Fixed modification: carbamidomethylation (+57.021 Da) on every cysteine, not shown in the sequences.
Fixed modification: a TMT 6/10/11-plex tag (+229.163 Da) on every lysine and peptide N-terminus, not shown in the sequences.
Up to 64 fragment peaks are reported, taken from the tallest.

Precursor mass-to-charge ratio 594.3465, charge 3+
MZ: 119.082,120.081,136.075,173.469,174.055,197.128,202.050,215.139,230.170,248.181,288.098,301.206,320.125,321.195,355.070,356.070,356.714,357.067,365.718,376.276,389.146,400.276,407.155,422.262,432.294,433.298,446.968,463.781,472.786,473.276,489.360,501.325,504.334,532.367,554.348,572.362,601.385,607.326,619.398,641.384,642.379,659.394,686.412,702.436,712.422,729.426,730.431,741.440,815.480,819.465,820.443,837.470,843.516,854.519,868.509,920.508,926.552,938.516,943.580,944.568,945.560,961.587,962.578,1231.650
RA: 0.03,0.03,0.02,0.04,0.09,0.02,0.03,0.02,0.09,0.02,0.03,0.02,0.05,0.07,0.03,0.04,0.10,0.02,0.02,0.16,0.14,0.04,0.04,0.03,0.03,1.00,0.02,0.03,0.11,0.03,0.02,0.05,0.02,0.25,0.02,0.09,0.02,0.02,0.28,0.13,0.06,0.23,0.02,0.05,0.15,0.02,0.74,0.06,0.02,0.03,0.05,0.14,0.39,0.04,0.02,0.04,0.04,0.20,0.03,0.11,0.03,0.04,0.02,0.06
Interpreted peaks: y1 at 376.276, y2 at 433.298, y3 at 532.367, y4 at 619.398, y5 at 837.470, y6 at 938.516, b1 at 301.206, b2 at 400.276, b3 at 501.325, b4 at 572.362, b5 at 659.394, b6 at 730.431, b7 at 843.516, b8 at 944.568, y4-H2O at 601.385, y5-H2O at 819.465, y5-NH3 at 820.443, y6-H2O at 920.508, b4-H2O at 554.348, b5-H2O at 641.384, b6-H2O at 712.422, b8-H2O at 926.552, b10-H2O at 1231.650, a6 at 702.436, int. IT-H2O at 197.128, int. IT at 215.139, int. TW[+31.9898] at 320.125, int. TW[+31.9898]S-H2O at 389.146, int. TW[+31.9898]S at 407.155, cleaved tag at 230.170
Proposed peptide: AVTASAITW[+31.9898]SVGK
Estimated confidence: 0.90
Other possibilities: none in contention
Precursor error: +2.3 ppm | Intensity explained: 79% | Bond coverage: 12 of 12 | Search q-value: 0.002 | Observed mass: 1780.018 Da | Residues the ladder does not order: none

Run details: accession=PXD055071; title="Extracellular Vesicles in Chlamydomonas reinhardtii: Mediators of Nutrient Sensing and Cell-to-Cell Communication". Derived from Chlamydomonas reinhardtii. Sample details: material: extracellular vesicles from culture medium. The proteins underwent trypsin digestion. The peptide ions were fragmented by HCD; the mass spectrometer was Orbitrap Fusion.